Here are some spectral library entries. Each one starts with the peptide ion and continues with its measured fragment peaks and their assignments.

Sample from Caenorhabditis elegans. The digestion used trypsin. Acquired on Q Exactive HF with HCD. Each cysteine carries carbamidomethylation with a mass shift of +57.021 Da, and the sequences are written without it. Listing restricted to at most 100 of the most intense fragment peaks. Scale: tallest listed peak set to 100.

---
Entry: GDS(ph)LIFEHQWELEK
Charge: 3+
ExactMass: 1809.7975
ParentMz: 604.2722
mz_values: [126.0915, 127.0502, 129.1024, 130.0652, 130.0864, 140.0107, 145.0610, 147.1129, 155.0449, 155.1053, 155.1180, 159.0921, 173.0560, 173.1286, 183.1131, 185.0558, 197.1278, 199.1806, 215.1398, 221.1043, 224.0666, 227.1746, 233.1644, 240.1342, 241.1169, 242.0771, 243.1341, 249.0983, 249.1238, 258.1447, 261.1611, 266.1249, 267.1079, 268.2020, 270.1447, 276.1556, 277.1180, 296.1970, 298.1426, 309.1549, 310.1374, 327.1665, 337.1514, 340.0554, 355.1615, 377.1535, 389.2400, 396.1659, 414.1762, 431.2051, 440.2495, 444.1879, 467.7237, 468.2477, 485.2434, 499.2632, 500.2696, 514.2610, 518.2816, 527.2627, 537.6072, 540.7588, 542.2389, 549.7642, 552.6061, 553.2708, 581.2464, 614.7891, 615.2996, 623.2983, 655.3171, 670.8327, 671.3291, 679.8414, 694.3340, 704.3638, 709.3651, 728.3158, 736.3828, 770.8992, 784.8905, 785.3895, 814.4073, 815.3992, 823.3779, 832.4222, 841.3978, 857.3552, 952.4298, 969.4796, 970.4587, 971.4489, 1080.5165, 1083.5287, 1084.5171, 1098.5201, 1100.4991, 1152.5544, 1212.5654, 1245.5886]
intensity_values: [33, 78, 43, 8, 43, 13, 27, 66, 12, 3, 72, 4, 38, 5, 24, 9, 4, 12, 4, 3, 12, 4, 23, 18, 4, 64, 4, 14, 13, 33, 14, 14, 17, 20, 28, 37, 9, 32, 16, 31, 3, 80, 15, 21, 58, 3, 33, 4, 22, 4, 14, 4, 7, 4, 54, 4, 9, 8, 17, 8, 5, 19, 15, 18, 4, 5, 7, 11, 8, 100, 5, 4, 4, 98, 5, 44, 4, 3, 10, 19, 8, 8, 9, 18, 13, 38, 4, 13, 3, 40, 32, 14, 3, 8, 4, 18, 9, 8, 4, 17]
label: [null, null, "y1-H2O+", null, "y1-NH3+", null, "a2+", "y1+", "b2-H2O+", null, null, "imm. W", "b2+", null, null, null, null, "internal LI-CO", "internal EL-CO", null, null, "internal LI", "internal IF-CO", null, null, "b3-H3PO4+", "internal EL", "internal EH-H2O", "internal FE-CO", "y2-H2O+", "internal IF", "internal HQ", "internal EH", null, null, "y2+", "internal FE", null, null, null, null, null, null, "b3+", "b4-H3PO4+", null, "y3+", "internal FEH-H2O", "internal FEH", null, null, "internal QWE", null, "b5-H3PO4+", "y7++", null, "y4-H2O+", null, "y4+", "internal IFEH", null, "y8-H2O++", "internal FEHQ", "y8++", null, null, "internal EHQW", "y9-NH3++", null, "y9++", null, "y10-H2O++", "y10-NH3++", "y10++", null, "y5+", null, null, "y11++", "y12-H3PO4++", null, null, "y6-H2O+", "y6-NH3+", null, "y6+", null, null, null, "y7+", null, null, "y8-H2O+", null, null, "y8+", null, null, null, "y9+"]
Posterior probability: 0.99